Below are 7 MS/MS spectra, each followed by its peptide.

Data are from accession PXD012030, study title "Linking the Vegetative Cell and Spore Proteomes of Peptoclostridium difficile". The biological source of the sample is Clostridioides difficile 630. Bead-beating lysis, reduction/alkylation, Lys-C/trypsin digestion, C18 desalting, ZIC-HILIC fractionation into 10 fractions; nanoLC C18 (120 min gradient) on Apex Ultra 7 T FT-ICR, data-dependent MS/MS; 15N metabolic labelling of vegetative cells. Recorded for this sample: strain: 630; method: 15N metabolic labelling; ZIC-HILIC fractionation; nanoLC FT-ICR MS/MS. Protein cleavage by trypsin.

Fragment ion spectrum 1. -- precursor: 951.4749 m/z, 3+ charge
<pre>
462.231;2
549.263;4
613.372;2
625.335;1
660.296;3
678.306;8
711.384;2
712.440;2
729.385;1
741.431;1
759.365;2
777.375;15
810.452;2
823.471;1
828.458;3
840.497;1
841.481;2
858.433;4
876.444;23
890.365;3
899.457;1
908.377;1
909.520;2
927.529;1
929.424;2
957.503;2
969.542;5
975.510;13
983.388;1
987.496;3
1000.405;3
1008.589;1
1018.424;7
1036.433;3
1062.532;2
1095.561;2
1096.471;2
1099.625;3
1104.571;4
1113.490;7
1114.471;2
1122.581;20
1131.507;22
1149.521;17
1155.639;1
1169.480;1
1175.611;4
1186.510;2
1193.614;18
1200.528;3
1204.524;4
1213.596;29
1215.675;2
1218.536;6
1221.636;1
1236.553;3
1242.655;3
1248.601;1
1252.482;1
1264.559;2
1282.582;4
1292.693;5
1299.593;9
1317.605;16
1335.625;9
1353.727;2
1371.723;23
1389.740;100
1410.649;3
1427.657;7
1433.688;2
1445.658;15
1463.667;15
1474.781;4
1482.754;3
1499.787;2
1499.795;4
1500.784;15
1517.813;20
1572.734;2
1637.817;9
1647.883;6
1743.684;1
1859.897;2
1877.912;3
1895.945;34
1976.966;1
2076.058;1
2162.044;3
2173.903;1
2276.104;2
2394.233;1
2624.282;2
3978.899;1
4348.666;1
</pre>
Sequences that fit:
1) SDTNFAGGSAGAISVQPVAFVVVESGETR (0.99)
Protein match: Sporulation protein (CD630_12980, Q18BG1)
Location: 64-92
Neutral mass: 2851.403 Da
Peak identities:
y4 462.231
y5 549.263
internal PVAFVV 613.372
y6-H2O 660.296
y6 678.306
y7-H2O 759.365
y7 777.375
y8-H2O 858.433
y8 876.444
b10-H2O 890.365
b10 908.377
y9-H2O 957.503
y9 975.510
b12-H2O 1018.424
b12 1036.433
y10-H2O 1104.571
y10 1122.581
b13-H2O 1131.507
b13 1149.521
y11-H2O 1175.611
y11 1193.614
b14-H2O 1218.536
b14 1236.553
y12 1292.693
b15-H2O 1317.605
b15 1335.625
y13-H2O 1371.723
y13 1389.740
b16-H2O 1445.658
b16 1463.667
y14-H2O 1499.787
y14-NH3 1500.784
y14 1517.813
b20-H2O 1859.897
b20 1877.912
b21 1976.966
b22 2076.058

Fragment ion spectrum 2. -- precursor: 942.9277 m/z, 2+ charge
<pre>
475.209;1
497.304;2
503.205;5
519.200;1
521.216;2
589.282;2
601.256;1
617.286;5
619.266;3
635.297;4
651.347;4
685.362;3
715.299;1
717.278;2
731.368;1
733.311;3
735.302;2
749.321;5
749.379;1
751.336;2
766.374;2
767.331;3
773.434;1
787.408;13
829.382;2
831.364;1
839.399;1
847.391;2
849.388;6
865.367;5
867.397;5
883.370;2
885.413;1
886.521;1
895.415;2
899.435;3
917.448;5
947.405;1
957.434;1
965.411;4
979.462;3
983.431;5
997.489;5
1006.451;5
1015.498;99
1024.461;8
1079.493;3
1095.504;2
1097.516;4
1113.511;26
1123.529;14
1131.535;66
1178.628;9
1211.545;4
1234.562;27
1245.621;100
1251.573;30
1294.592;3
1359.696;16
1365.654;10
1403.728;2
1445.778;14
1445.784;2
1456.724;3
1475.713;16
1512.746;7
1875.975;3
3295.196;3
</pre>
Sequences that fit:
1) EDQFIEVEEDEVTFR (0.90)
Protein match: Oxidoreductase (CD630_16230, Q186H7)
Location: 438-452
Neutral mass: 1883.841 Da
Peak identities:
y5 651.347
y6 766.374
y7 895.415
y8-H2O 1006.451
y8 1024.461
y9 1123.529
y10-H2O 1234.562
y11 1365.654

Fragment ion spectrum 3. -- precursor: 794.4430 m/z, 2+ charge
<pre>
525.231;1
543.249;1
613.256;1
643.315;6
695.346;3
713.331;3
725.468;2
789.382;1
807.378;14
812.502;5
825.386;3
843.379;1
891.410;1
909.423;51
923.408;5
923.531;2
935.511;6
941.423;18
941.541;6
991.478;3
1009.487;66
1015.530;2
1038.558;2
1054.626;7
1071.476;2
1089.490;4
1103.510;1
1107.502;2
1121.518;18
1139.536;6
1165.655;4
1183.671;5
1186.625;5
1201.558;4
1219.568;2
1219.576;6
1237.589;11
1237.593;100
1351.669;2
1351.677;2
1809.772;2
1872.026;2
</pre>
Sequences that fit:
1) AGYIEIESPIILNR (0.90)
Protein match: Threonine--tRNA ligase (thrS, Q189B8)
Location: 287-300
Neutral mass: 1586.871 Da
Peak identities:
y6 725.468
y7 812.502
y8-H2O 923.531
y8 941.541
y9 1054.626
y10-H2O 1165.655
y10 1183.671
b11 1186.625

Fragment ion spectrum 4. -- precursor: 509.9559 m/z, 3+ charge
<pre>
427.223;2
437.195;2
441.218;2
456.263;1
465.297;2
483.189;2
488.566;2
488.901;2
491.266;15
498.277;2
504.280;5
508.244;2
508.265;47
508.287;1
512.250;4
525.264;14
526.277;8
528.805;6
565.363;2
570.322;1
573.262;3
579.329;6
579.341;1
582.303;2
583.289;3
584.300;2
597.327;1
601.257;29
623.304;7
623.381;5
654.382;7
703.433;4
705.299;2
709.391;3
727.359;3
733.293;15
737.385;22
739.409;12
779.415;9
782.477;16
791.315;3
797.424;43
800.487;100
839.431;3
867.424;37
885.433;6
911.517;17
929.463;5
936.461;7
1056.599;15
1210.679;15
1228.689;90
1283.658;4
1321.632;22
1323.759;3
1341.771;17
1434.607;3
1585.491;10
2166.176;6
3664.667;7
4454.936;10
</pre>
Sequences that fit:
1) WLATGAQPTEVVKK (0.90)
Protein match: Small ribosomal subunit protein bS16 (rpsP, Q18BB8)
Location: 59-72
Neutral mass: 1526.846 Da
Peak identities:
y8-NH3 2+ 456.263
parent-NH3 3+ 504.280
y10 2+ 528.805
y11-H2O 2+ 570.322
y11 2+ 579.329
b6-H2O 582.303
internal PTEVVK 654.382
y6 703.433
y7-H2O 782.477
y7 800.487
y8-NH3 911.517
y10 1056.599
y12-H2O 1210.679
y12 1228.689
y13-H2O 1323.759
y13 1341.771

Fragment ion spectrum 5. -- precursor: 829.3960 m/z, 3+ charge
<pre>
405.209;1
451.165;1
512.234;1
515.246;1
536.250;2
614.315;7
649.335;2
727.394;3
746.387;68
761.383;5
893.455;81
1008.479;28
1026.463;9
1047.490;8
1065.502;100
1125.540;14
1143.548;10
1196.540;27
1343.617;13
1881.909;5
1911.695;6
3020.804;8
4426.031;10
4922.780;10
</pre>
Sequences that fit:
1) ETGEIKEQEVFMGDFPLMTER (0.90)
Protein match: DNA-directed RNA polymerase subunit beta (rpoB, Q18CF1)
Location: 101-121
Neutral mass: 2485.166 Da
Peak identities:
y3 405.209
internal FMGD 451.165
b5-H2O 512.234
internal KEQE 515.246
y4 536.250
y5 649.335
y6 746.387
y7 893.455
y8 1008.479
b9-H2O 1026.463
y9-H2O 1047.490
y9 1065.502
b10-H2O 1125.540
b10 1143.548
y10 1196.540
y11 1343.617

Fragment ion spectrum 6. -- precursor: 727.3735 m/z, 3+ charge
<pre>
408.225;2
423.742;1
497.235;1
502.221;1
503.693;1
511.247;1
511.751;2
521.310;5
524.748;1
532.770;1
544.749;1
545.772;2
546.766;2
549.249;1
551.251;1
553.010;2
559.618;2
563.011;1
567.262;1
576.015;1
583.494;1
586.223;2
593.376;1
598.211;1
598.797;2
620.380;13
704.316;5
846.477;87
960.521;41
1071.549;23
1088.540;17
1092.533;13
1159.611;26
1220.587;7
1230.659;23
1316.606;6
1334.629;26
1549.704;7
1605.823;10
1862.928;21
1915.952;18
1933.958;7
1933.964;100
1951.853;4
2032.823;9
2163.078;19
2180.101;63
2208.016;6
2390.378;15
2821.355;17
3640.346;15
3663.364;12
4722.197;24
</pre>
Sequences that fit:
1) VFAGAEHTHAAQNPEVLNFK (0.99)
Protein match: Large ribosomal subunit protein uL13 (rplM, Q18CJ1)
Location: 124-143
Neutral mass: 2179.099 Da
Peak identities:
y3 408.225
y7 2+ 423.742
b10 2+ 511.247
y4 521.310
b11 2+ 546.766
y5 620.380
y7 846.477
y8 960.521
y9-NH3 1071.549
b11 1092.533
y10 1159.611
b12 1220.587
y11 1230.659
b13-H2O 1316.606
b13 1334.629
y14 1605.823
y17 1862.928
y18-H2O 1915.952
y18 1933.958
parent 2180.101

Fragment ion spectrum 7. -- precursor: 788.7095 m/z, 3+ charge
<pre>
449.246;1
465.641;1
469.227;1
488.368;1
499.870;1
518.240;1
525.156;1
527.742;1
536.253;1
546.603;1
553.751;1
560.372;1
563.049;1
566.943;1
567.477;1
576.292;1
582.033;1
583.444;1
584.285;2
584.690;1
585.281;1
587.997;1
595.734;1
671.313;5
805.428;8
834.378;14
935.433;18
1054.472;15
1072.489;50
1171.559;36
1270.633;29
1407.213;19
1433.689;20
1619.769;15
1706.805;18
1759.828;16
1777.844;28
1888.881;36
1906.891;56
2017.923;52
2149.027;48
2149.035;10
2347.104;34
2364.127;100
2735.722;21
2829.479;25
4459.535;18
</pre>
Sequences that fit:
1) SELQEASWYVVHTYSGHENK (0.99)
Protein match: Transcription termination/antitermination protein NusG (nusG, Q18CE6)
Location: 2-21
Neutral mass: 2363.107 Da
Peak identities:
y9-H2O 2+ 527.742
internal SWYV 536.253
y5 584.285
y6 671.313
y7 834.378
y8 935.433
y9-H2O 1054.472
y9 1072.489
y10 1171.559
y11 1270.633
y12 1433.689
y13 1619.769
y14 1706.805
y15-H2O 1759.828
y15 1777.844
y16-H2O 1888.881
y16 1906.891
y17-NH3 2017.923